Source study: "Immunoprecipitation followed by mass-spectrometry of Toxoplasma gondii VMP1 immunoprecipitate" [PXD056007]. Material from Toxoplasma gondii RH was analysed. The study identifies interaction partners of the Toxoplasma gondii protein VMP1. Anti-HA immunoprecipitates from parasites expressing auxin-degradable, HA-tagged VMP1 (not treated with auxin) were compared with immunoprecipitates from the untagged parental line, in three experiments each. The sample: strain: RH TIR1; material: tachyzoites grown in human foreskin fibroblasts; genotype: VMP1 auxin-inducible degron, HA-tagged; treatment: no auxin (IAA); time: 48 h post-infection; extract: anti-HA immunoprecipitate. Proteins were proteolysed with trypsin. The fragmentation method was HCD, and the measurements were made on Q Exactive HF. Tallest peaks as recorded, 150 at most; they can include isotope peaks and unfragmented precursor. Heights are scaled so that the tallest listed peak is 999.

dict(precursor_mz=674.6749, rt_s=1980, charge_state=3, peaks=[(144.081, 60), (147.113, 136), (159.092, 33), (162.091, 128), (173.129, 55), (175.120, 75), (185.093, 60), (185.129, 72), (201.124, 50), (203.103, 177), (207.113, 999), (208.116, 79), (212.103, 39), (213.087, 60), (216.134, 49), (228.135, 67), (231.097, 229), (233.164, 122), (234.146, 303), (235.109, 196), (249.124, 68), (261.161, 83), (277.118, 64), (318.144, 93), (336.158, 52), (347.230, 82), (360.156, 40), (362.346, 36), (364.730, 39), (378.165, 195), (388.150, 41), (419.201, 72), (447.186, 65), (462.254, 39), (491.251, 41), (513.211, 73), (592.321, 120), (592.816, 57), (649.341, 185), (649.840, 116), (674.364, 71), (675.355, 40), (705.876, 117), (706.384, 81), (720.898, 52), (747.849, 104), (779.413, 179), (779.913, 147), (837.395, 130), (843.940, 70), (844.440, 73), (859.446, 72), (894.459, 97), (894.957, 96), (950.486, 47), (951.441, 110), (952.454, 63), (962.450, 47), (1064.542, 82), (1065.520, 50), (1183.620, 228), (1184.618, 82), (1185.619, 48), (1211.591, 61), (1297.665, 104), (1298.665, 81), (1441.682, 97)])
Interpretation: SFTEFINPARPWNDISK - very strong, 99%
Calculated monoisotopic mass: 2021.0007 Da
Precursor error: +1.1 ppm
Matched intensity: 77%
Cleavages seen: 11 of 16
Neutral mass: 2021.003 Da
Residues the ladder does not order: S1-F2, P8-R10, P11-N13
Assignments: 207.113 a2+, 234.146 y2+, 231.097 internal TE, 1183.620 y10+, 235.109 b2+, 378.165 internal FTE, 649.341 y11++, 779.413 y13++, 203.103 internal TE-CO, 779.913 y13++ 13C, 147.113 y1+, 233.164 internal FI-CO, 592.321 y10++, 705.876 y12++, 649.840 y11++ 13C, 1297.665 y11+, 894.459 y15++, 894.957 y15++ 13C, 318.144 b3-H2O+, 261.161 internal FI, 347.230 y3+, 1184.618 y10+ 13C, 706.384 y12++ 13C, 1298.665 y11+ 13C, 208.116 a2+ 13C, 844.440 y14++ 13C, 513.211 internal PWND, 859.446 y7+, 843.940 y14++, 249.124 internal FT, 228.135 internal IN, 447.186 b4-H2O+, 277.118 internal EF, 213.087 internal TE-H2O, 173.129 internal IS-CO, 336.158 b3+, 201.124 internal IS, 216.134 y2-H2O+, 1185.619 y10+ 13C2, 491.251 internal TEFI, 360.156 internal FTE-H2O, 462.254 y4+, 212.103 internal NP, 159.092 Imm-W